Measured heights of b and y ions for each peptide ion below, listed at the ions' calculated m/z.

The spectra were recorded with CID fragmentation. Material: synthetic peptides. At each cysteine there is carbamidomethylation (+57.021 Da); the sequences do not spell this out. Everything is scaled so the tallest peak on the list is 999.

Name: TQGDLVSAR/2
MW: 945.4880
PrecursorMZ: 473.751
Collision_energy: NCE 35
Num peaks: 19
175.119 11 y1
230.114 281 b2
246.156 14 y2
273.174 1 y5++
287.135 24 b3
330.687 1 y6++
333.188 171 y3
359.198 1 y7++
402.162 46 b4
423.227 46 y8++
432.257 127 y4
515.246 34 b5
545.341 97 y5
614.314 47 b6
660.367 56 y6
701.346 6 b7
717.389 999 y7
772.384 4 b8
845.448 3 y8

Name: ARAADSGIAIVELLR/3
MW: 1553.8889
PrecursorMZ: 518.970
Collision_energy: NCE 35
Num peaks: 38
175.119 60 y1
201.147 4 y3++
228.146 6 b2
265.668 1 y4++
286.643 1 b6++
288.203 305 y2
299.183 3 b3
315.154 98 b7++
315.203 98 y5++
370.220 4 b4
371.696 263 b8++
371.745 263 y6++
401.287 200 y3
407.214 573 b9++
407.263 573 y7++
463.756 999 b10++
463.805 999 y8++
485.247 30 b5
513.291 16 b11++
530.330 464 y4
535.832 2 y10++
572.279 9 b6
577.812 222 b12++
593.346 2 y11++
629.300 807 b7
629.398 807 y5
634.354 361 b13++
690.896 380 b14++
742.384 483 b8
742.433 483 y14++
742.482 483 y6
813.421 430 b9
813.519 430 y7
926.505 92 b10
926.603 92 y8
1025.574 2 b11
1154.616 23 b12
1267.700 7 b13

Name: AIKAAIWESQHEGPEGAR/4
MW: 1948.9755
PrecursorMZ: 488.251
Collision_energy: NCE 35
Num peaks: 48
157.115 79 b3++
175.119 8 y1
185.128 98 b2
228.152 5 b5++
246.156 3 y2
265.140 113 y5++
284.694 78 b6++
284.803 78 y8+++
293.651 19 y6++
303.178 117 y3
313.223 22 b3
327.490 18 y9+++
356.500 94 y10+++
358.172 21 y7++
377.734 346 b7++
384.261 118 b4
399.515 108 y11+++
412.556 14 b11+++
426.702 95 y8++
432.220 41 y4
442.255 399 b8++
455.298 355 b5
455.570 355 b12+++
461.541 999 y12+++
474.577 73 b13+++
499.236 44 y13+++
506.928 12 b14+++
529.273 44 y5
534.247 916 y10++
546.594 11 y15+++
549.942 134 b15+++
568.382 591 b6
586.294 35 y6
598.768 606 y11++
618.330 23 b11++
682.852 207 b12++
691.808 451 y12++
711.362 185 b13++
715.337 27 y7
748.350 6 y13++
754.461 125 b7
759.889 2 b14++
852.396 4 y8
852.921 4 b16++
883.434 18 y16++
883.504 18 b8
970.536 1 b9
980.454 2 y9

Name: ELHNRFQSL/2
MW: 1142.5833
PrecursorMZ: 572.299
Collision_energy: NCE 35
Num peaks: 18
219.134 71 y2
243.134 10 b2
347.193 28 y3
380.193 95 b3
399.206 23 b6++
451.236 999 y7++
463.236 491 b7++
494.236 67 b4
494.261 67 y4
506.752 541 b8++
507.778 211 y8++
650.337 110 b5
650.362 110 y5
764.405 254 y6
797.405 70 b6
901.464 54 y7
925.464 72 b7
1014.548 2 y8